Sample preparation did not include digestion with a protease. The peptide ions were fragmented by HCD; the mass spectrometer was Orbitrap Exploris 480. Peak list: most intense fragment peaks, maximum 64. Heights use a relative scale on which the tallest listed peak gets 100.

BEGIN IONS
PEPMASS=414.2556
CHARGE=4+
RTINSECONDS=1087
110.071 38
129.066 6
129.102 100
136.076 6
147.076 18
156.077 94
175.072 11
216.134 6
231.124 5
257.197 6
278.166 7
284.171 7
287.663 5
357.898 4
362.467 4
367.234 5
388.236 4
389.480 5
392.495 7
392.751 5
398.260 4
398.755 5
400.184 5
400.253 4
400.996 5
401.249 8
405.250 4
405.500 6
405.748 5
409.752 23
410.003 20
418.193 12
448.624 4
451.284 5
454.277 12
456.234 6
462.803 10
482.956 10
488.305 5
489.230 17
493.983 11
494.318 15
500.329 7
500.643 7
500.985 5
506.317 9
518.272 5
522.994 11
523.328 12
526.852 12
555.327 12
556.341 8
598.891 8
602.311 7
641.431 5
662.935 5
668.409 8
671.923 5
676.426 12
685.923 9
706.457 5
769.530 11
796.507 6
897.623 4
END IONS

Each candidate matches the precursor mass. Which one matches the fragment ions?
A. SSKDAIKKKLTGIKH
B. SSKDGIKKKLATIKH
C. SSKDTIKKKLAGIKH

Choice A, SSKDAIKKKLTGIKH. b and y ions matched: 20 for A, 9 for B and 10 for C.

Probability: 99%
Annotation: 156.077 = y1 | 110.071 = immonium H | 409.752 = precursor-H2O^4+ | 410.003 = precursor-NH3^4+ | 147.076 = a2 | 489.230 = b5 | 494.318 = y13^3+ M+1 | 454.277 = y4 | 676.426 = y12^2+ | 523.328 = y14^3+ M+1 | 418.193 = b4 | 555.327 = y5 | 526.852 = y9^2+ | 493.983 = y13^3+ | 175.072 = b2 | 522.994 = y14^3+ | 462.803 = y8^2+ | 685.923 = b13^2+ | 668.409 = y6 | 392.495 = y14^4+ | 284.171 = y2 | 278.166 = y5^2+ | 602.311 = b6 | 796.507 = y7 | 257.197 = internal KK | 216.134 = internal SK | 400.184 = b4-H2O | 451.284 = y12^3+ | 367.234 = b10^3+ | 398.755 = y7^2+ | 400.253 = internal KLTG